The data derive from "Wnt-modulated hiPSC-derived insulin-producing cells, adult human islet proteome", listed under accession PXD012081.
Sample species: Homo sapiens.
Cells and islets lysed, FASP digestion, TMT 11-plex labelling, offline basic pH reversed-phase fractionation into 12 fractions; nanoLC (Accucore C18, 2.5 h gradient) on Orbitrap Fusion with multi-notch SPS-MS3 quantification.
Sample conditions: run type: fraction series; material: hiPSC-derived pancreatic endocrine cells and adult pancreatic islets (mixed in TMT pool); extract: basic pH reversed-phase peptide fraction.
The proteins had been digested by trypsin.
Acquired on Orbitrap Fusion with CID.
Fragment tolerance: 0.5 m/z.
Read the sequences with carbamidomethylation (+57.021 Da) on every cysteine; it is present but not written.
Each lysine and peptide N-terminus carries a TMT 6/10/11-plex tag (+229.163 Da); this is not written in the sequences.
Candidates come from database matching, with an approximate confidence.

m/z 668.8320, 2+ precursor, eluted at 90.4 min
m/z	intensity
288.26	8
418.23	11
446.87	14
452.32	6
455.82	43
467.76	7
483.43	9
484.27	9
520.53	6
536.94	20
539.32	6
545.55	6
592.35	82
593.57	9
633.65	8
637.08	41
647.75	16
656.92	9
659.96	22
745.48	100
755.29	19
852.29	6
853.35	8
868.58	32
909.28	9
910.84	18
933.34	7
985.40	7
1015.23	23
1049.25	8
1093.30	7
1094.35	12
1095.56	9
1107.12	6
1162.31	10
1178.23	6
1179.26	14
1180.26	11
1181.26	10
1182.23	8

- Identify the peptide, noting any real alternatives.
  SCDYLFFR (0.99)

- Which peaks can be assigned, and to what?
  452.32 (y3-NH3), 592.35 (b3), 659.96 (p-H2O++), 745.48 (y5), 755.29 (b4), 868.58 (b5)

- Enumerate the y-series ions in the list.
  y5.

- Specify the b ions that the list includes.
  b3, b4 and b5.

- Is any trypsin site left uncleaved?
  None present.

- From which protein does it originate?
  Cilia- and flagella-associated protein 418 (CFAP418, Q96NL8), residues 150 to 157.